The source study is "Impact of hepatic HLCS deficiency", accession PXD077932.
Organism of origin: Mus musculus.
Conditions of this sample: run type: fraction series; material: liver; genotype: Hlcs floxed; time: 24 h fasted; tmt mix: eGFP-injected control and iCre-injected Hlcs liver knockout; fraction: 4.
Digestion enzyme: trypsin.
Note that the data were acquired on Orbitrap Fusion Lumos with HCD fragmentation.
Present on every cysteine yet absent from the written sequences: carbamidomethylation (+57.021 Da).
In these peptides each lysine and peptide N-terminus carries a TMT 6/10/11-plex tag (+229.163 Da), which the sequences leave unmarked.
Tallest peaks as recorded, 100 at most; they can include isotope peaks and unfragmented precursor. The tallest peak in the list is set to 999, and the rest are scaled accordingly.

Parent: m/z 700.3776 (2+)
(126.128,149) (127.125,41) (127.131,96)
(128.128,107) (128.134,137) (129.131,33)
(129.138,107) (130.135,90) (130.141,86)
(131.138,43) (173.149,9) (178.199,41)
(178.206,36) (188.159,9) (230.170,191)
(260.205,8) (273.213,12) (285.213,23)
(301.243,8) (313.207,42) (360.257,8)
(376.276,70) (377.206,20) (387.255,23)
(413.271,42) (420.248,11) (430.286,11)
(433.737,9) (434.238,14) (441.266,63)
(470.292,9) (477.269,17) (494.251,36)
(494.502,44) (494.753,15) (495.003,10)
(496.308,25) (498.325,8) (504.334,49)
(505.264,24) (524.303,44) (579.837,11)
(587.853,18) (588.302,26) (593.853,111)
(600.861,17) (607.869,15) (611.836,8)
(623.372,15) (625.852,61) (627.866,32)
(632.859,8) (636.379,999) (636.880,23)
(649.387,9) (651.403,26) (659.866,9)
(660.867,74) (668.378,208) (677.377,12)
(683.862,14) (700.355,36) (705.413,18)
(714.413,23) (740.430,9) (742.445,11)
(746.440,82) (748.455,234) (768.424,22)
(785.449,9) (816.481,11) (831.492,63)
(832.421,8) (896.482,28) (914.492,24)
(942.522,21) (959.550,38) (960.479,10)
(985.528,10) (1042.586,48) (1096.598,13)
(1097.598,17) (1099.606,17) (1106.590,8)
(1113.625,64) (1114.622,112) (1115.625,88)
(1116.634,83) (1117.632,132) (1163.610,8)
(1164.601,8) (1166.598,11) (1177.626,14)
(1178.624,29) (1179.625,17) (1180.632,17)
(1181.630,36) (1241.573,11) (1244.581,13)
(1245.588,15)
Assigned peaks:
- y4, 748.455
- parent-CH4SO^2, 668.378
- intact tag, 230.170
- reporter ion, 126.128
- reporter ion, 128.134
- reporter ion, 128.128
- reporter ion, 129.138
- reporter ion, 127.131
- reporter ion, 130.135
- reporter ion, 130.141
- y1, 376.276
- y5-CH4SO, 831.492
- b2-CH4SO, 441.266
- y2, 504.334
- reporter ion, 131.138
- reporter ion, 127.125
- y6-CH4SO, 959.550
- reporter ion, 129.131
- y3, 651.403
- b3-CH4SO, 588.302
- b2, 505.264
- b1, 377.206
- a2, 477.269
- b6-CH4SO, 960.479
- b5-CH4SO, 832.421
Proposed sequence: M[+15.9949]QM[+15.9949]PFQK (0.90)
Modifications: oxidation on M1 and oxidation on M3
Calculated mass: 1398.7405 Da
Matched intensity: 39%
Cleavages seen: 6 of 6
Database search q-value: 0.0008
Protein's organism: Mus musculus